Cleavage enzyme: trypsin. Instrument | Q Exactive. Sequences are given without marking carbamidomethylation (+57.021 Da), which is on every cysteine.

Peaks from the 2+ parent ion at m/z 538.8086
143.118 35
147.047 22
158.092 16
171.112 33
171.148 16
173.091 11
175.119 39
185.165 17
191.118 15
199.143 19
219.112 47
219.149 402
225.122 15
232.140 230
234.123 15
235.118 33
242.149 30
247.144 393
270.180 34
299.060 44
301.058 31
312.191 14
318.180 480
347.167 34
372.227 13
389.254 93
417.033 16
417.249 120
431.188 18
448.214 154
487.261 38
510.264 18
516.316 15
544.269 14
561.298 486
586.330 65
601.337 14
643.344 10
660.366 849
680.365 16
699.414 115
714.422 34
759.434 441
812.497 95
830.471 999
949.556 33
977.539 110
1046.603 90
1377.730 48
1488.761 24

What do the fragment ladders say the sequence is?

The precursor appears at m/z 538.8086 with charge 2+; its neutral mass is 1075.603 Da.

y series, C-terminal residue first, counted from water plus a proton (19.018):
y1 175.119: +156.101 = R
y2 232.140: +57.021 = G
y3 347.167: +115.027 = D
y4 448.214: +101.047 = T
y5 561.298: +113.084 = L/I
y6 660.366: +99.068 = V
y7 759.434: +99.068 = V
y8 830.471: +71.037 = A
y9 977.539: +147.068 = F
Step from the last y ion to MH+: 99.07 = V

From the N-terminus, the b series, with one proton (1.007) as its origin:
b2 247.144: +246.137 = a gap that could be F + V
b3 318.180: +71.036 = A
b4 417.249: +99.069 = V
b5 516.316: +99.067 = V

The spectrum matches VFAVVITDGR, whose calculated mass is 1075.603 Da. The masses do not tell L from I, so that choice is not read from the ladders.

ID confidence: 99%
Peak identities: 143.118 AV-CO internal, 158.092 y1-NH3, 171.112 AV internal, 171.148 VV-CO internal, 175.119 y1, 191.118 FA-CO internal, 199.143 VV internal, 219.112 FA internal, 219.149 a2, 232.140 y2, 247.144 b2, 270.180 AVV internal, 318.180 b3, 347.167 y3, 389.254 a4, 417.249 b4, 431.188 y4-NH3, 448.214 y4, 516.316 b5, 544.269 y5-NH3, 561.298 y5, 643.344 y6-NH3, 660.366 y6, 759.434 y7, 830.471 y8, 977.539 y9